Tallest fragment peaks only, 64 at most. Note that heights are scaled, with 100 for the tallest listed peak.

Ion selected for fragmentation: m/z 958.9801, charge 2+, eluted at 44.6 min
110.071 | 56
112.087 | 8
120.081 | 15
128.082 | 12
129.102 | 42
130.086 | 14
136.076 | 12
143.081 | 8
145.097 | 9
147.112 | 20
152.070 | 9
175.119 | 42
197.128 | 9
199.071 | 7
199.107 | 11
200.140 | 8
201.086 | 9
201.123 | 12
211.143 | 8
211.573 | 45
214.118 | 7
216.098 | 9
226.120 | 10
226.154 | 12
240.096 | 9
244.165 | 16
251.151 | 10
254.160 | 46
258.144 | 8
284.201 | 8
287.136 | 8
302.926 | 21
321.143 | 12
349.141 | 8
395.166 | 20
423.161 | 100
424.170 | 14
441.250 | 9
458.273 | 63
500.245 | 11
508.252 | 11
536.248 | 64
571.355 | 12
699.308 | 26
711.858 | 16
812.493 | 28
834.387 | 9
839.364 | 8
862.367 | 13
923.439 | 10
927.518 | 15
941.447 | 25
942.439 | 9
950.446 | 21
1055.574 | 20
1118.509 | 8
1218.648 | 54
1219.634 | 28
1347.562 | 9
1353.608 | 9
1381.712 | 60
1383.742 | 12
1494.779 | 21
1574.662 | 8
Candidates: {"(fo)-EQHLYYQDQLLPVSR": 0.70}
Measured neutral mass: 1915.946 Da
Peak assignments:
immonium H	110.071
immonium R-NH3	112.087
immonium Y	136.076
y1	175.119
int(PV)	197.128
int(LP)	211.143
int(HL)	251.151
a3	395.166
b3	423.161
y4-NH3	441.250
y4	458.273
a4	508.252
b4	536.248
y5	571.355
b5	699.308
y7	812.493
b6	862.367
y8	927.518
y9	1055.574
y10	1218.648
y11	1381.712
y12	1494.779

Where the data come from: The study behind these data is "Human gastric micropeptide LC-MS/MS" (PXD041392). Sample origin: Homo sapiens. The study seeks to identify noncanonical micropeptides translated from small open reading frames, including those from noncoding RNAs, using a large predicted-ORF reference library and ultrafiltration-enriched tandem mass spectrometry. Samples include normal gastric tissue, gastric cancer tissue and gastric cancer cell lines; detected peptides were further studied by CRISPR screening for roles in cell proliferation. Conditions of this sample: extract: 3-10 kDa ultrafiltration fraction. The protein sample was treated with trypsin for digestion. Instrument: Orbitrap Fusion Lumos; fragmentation: HCD.